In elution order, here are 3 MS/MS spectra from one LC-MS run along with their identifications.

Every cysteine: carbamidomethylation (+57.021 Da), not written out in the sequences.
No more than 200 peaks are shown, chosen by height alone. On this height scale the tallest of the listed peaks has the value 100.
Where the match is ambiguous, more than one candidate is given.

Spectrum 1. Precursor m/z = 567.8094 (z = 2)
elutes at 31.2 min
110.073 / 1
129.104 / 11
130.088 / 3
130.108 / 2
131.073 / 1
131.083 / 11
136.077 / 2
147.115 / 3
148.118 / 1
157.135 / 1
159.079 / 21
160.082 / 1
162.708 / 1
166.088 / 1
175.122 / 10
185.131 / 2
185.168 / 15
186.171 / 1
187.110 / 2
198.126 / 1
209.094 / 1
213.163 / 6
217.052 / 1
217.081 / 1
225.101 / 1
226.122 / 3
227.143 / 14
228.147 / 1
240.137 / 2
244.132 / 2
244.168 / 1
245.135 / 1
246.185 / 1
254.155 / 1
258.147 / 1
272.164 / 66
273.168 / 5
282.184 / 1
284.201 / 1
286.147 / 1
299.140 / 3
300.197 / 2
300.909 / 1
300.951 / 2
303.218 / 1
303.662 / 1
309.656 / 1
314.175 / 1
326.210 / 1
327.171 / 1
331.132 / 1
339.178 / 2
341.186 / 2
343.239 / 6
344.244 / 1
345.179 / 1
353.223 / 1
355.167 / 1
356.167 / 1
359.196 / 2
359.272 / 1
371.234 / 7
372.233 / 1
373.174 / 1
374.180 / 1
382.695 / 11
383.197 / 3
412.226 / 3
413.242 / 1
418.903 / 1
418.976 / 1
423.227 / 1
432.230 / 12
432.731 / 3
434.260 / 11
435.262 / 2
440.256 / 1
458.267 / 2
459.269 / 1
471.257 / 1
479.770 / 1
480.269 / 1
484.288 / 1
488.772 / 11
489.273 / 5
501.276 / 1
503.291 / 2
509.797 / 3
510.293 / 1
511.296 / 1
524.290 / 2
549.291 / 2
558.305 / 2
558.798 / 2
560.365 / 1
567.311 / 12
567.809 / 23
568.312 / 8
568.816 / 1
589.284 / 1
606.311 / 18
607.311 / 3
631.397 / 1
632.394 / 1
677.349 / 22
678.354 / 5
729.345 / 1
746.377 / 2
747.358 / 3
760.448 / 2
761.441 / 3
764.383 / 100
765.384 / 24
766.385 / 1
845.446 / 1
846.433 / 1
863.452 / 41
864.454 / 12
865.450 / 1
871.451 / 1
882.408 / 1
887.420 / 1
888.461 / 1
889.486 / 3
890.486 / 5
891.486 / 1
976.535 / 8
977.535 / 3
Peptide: SALVSAGDMKR
Confidence in the match: 99%
Fragment matches: 131.083 a2+, 157.135 int(AL-CO), 159.079 b2+, 160.082 b2+ 13C, 175.122 y1+, 185.131 int(AL), 185.168 int(LV-CO), 186.171 int(LV-CO) 13C, 187.110 int(VS), 213.163 int(LV), 240.137 int(VSA-H2O), 244.168 a3+, 254.155 b3-H2O+, 258.147 int(VSA), 272.164 b3+, 273.168 b3+ 13C, 282.184 int(LVS-H2O), 284.201 int(ALV), 300.197 int(LVS), 303.218 y2+, 303.662 y5++, 331.132 int(SAGD), 339.178 y6++, 343.239 a4+, 344.244 a4+ 13C, 353.223 b4-H2O+, 371.234 b4+, 374.180 y7-NH3++, 382.695 y7++, 383.197 y7++ 13C, 423.227 y8-H2O++, 432.230 y8++, 432.731 y8++ 13C, 434.260 y3+, 435.262 y3+ 13C, 440.256 b5-H2O+, 458.267 b5+, 459.269 b5+ 13C, 479.770 y9-H2O++, 480.269 y9-H2O++ 13C, 488.772 y9++, 489.273 y9++ 13C, 511.296 b6-H2O+, 524.290 y10++, 549.291 y4+, 558.798 precursor-H2O++, 567.809 precursor++, 568.312 precursor++ 13C, 568.816 precursor++ 13C2, 589.284 y5-NH3+, 606.311 y5+, 607.311 y5+ 13C, 677.349 y6+, 678.354 y6+ 13C, 746.377 y7-H2O+, 747.358 y7-NH3+, 764.383 y7+, 765.384 y7+ 13C, 766.385 y7+ 13C2, 845.446 y8-H2O+, 846.433 y8-NH3+, 863.452 y8+, 864.454 y8+ 13C, 865.450 y8+ 13C2, 976.535 y9+, 977.535 y9+ 13C

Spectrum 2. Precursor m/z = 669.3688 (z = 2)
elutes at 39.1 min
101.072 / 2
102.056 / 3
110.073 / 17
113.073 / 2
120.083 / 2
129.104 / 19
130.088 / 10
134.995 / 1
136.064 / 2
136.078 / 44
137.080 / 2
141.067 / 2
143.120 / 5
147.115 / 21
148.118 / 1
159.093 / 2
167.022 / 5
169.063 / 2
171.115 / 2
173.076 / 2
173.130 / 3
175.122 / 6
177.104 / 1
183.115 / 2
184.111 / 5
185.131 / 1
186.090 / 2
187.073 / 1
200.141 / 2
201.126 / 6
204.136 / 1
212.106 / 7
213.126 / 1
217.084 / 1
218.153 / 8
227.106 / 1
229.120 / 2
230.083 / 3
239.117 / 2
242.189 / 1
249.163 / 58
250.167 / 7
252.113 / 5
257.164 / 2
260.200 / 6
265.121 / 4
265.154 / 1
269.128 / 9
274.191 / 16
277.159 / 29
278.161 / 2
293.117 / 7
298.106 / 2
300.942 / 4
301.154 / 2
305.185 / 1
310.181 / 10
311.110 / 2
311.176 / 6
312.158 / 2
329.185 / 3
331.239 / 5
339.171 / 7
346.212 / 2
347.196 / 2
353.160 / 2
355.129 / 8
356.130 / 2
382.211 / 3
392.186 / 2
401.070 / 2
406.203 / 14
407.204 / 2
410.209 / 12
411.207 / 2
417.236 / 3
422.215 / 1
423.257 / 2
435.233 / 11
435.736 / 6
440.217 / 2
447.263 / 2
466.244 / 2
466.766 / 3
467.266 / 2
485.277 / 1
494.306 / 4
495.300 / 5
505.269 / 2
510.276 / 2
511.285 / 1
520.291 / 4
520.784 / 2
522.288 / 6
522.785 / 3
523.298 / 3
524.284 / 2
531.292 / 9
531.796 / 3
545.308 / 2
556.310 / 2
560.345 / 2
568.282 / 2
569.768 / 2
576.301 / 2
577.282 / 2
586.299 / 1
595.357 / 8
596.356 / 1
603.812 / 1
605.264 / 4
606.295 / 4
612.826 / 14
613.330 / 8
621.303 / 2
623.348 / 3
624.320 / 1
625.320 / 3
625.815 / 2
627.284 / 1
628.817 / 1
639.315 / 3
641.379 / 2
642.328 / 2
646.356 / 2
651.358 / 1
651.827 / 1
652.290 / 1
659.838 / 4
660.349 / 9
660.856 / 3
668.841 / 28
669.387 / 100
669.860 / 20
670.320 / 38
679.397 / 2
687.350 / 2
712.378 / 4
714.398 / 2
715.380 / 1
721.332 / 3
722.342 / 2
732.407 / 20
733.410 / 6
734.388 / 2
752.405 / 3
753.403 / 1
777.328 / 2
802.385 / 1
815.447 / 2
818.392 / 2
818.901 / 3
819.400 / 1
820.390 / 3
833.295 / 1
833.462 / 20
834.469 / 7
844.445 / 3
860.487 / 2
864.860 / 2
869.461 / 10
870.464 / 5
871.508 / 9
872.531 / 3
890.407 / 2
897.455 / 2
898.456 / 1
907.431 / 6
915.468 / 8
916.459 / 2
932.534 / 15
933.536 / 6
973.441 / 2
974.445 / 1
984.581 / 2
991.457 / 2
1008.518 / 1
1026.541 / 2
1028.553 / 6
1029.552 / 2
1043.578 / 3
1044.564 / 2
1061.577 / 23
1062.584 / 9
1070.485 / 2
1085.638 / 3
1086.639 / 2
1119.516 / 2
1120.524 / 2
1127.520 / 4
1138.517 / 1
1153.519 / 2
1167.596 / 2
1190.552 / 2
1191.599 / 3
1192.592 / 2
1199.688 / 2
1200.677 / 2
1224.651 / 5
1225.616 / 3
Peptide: LYEVTHTALYK
Confidence in the match: 99%
Fragment matches: 102.056 Imm-E, 110.073 Imm-H, 129.104 y1-H2O+, 130.088 y1-NH3+, 136.078 Imm-Y, 137.080 Imm-Y 13C, 147.115 y1+, 148.118 y1+ 13C, 173.130 int(VT-CO), 183.115 int(VT-H2O), 185.131 int(AL), 201.126 int(VT), 229.120 int(EV), 239.117 int(TH), 249.163 a2+, 250.167 a2+ 13C, 265.121 int(YE-CO), 277.159 b2+, 278.161 b2+ 13C, 293.117 int(YE), 310.181 y2+, 392.186 int(YEV), 406.203 b3+, 407.204 b3+ 13C, 411.207 int(THTA), 417.236 y7++, 466.766 y8++, 467.266 y8++ 13C, 494.306 y4+, 505.269 b4+, 522.288 y9-H2O++, 522.785 y9-H2O++ 13C, 531.292 y9++, 531.796 y9++ 13C, 595.357 y5+, 596.356 y5+ 13C, 612.826 y10++, 613.330 y10++ 13C, 714.398 y6-H2O+, 715.380 y6-NH3+, 732.407 y6+, 733.410 y6+ 13C, 815.447 y7-H2O+, 833.462 y7+, 834.469 y7+ 13C, 897.455 b8-H2O+, 898.456 b8-H2O+ 13C, 915.468 b8+, 932.534 y8+, 933.536 y8+ 13C, 1028.553 b9+, 1029.552 b9+ 13C, 1061.577 y9+, 1062.584 y9+ 13C, 1224.651 y10+
Another precursor seems to contribute: HNTLPVTSAALGR/2 at m/z 668.88, with 175.122 y1+, 252.113 b2+, 353.160 b3+, 466.244 b4+, 871.508 y9+, 1199.688 y12+

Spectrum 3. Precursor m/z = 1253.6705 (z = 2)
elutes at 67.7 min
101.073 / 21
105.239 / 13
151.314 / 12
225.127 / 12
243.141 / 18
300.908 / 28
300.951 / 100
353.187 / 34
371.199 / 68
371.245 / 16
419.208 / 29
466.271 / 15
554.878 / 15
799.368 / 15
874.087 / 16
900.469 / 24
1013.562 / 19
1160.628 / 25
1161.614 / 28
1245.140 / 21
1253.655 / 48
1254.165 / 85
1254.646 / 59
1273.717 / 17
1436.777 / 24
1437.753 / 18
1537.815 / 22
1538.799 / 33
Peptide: ELQLEENLTYLFIAHDLSMVK
Confidence in the match: 90%
Fragment matches: 101.073 Imm-Q, 225.127 b2-H2O+, 243.141 b2+, 353.187 b3-H2O+, 371.199 b3+, 466.271 b4-H2O+, 900.469 y8+, 1013.562 y9+, 1160.628 y10+, 1245.140 precursor-NH3++, 1273.717 y11+, 1436.777 y12+, 1537.815 y13+

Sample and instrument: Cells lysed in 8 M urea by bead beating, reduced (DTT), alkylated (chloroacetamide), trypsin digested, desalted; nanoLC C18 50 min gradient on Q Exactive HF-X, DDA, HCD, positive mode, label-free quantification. Sample details: material: bacterial cells; medium: meat simulation medium; time: exponential growth phase. Proteins were subjected to digestion with trypsin. The instrument was Q Exactive HF-X, and the fragmentation method was HCD.